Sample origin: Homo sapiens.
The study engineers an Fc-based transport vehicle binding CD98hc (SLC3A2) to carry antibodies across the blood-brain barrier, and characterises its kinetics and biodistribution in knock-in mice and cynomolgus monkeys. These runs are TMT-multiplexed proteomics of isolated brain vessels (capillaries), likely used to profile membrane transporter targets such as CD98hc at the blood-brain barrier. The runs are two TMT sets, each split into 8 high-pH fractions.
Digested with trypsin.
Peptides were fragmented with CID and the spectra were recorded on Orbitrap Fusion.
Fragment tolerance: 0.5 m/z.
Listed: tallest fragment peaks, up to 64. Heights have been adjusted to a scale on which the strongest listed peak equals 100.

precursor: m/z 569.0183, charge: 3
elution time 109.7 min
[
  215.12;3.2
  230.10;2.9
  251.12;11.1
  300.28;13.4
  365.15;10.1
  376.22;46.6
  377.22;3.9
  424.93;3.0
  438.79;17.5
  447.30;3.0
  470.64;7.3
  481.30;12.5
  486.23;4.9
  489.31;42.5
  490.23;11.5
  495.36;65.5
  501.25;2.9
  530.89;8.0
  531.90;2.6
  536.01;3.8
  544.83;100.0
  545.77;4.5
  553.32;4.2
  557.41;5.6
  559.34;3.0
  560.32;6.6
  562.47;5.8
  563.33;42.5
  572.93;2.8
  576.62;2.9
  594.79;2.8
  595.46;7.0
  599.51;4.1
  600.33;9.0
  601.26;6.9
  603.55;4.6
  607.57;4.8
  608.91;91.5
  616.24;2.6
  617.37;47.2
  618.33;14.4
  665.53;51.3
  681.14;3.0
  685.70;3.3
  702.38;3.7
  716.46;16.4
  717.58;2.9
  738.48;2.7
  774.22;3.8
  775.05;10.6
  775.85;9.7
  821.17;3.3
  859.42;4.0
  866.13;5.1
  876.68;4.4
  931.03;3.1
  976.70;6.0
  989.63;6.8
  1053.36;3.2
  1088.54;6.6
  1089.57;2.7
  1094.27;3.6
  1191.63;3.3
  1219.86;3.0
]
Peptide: [TMT6plex]-RDVEFLVQLK[TMT6plex]
ID confidence: firm
Other possibilities: none
Formula: C73[13C]8H135N17[15N]2O20; Error: -0.5 ppm; Intensity explained: 76%; Bonds covered: 8 of 9; Measured neutral mass: 1704.033 Da; Residues the ladder does not order: R1-D2
Peak labels:
251.12 → b(2)(2+)
365.15 → b(4)(2+)
376.22 → y(1)
377.22 → y(1) M+1
438.79 → b(5)(2+)
489.31 → y(2)
490.23 → y(2) M+1
495.36 → b(6)(2+)
501.25 → b(2)
544.83 → b(7)(2+)
553.32 → y(7)(2+)
563.33 → prec-H2O(3+)
600.33 → b(3)
608.91 → b(8)(2+)
617.37 → y(3)
618.33 → y(3) M+1
665.53 → b(9)(2+)
716.46 → y(4)
717.58 → y(4) M+1
859.42 → b(5)-NH3
976.70 → y(6)
989.63 → b(6)
1088.54 → b(7)
1089.57 → b(7) M+1